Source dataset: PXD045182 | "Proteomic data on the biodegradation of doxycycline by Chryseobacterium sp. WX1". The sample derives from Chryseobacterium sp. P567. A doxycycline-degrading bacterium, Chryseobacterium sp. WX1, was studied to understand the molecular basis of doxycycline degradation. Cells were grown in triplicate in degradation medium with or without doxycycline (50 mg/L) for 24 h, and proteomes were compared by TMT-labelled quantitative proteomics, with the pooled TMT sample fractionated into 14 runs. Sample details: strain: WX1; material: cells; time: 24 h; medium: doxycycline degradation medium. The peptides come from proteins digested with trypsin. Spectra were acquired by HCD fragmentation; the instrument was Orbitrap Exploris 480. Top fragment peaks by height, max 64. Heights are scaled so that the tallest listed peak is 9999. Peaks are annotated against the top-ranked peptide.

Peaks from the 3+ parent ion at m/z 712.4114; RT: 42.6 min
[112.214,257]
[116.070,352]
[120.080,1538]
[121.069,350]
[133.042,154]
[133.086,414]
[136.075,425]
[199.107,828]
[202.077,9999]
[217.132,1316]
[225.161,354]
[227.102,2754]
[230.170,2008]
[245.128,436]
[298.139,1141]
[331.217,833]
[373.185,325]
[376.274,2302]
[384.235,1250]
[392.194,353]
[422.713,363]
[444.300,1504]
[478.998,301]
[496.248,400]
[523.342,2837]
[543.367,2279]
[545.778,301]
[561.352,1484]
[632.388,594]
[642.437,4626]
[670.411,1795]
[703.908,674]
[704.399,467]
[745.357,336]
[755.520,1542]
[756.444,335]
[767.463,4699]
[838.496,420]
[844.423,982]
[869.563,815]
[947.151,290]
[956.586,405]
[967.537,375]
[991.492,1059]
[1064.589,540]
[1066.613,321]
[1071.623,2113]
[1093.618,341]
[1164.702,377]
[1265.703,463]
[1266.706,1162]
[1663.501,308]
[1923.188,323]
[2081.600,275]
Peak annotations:
376.274 y1 +K[+229.1629]
523.342 y2 +F
670.411 y3 +F
767.463 y4 +P
384.235 y4 2+
838.496 y5 +A
967.537 y6 +E
1064.589 y7 +P
331.217 b1 +[+229.1629]-T
444.300 b2 +I
543.367 b3 +V
642.437 b4 +V
755.520 b5 +I
869.563 b6 +N
956.586 b7 +S
1071.623 b8 +D
199.107 int(PE-CO)
217.132 int(PF-CO)
227.102 int(PE)
245.128 int(PF)
298.139 int(PEA)
392.194 int(PFF)
120.080 F immonium
230.170 cleaved tag
Candidate peptides:
1. [+229.1629]-TIVVINSDPEAPFFK[+229.1629]	0.99
Mods: a TMT 6/10/11-plex tag on the N-terminus and a TMT 6/10/11-plex tag on K15
Elemental formula: C95[13C]8H161N19[15N]2O27
Precursor mass error: +2.1 ppm
Intensity explained: 62%
Bond coverage: 14 of 14
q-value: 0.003
Protein match: Electron transfer flavoprotein subunit alpha/FixB family protein (EU348_02615, A0A411DIC8)
Position in protein: 275-289
Observed mass: 2134.212 Da
Residues whose order the peaks leave open: none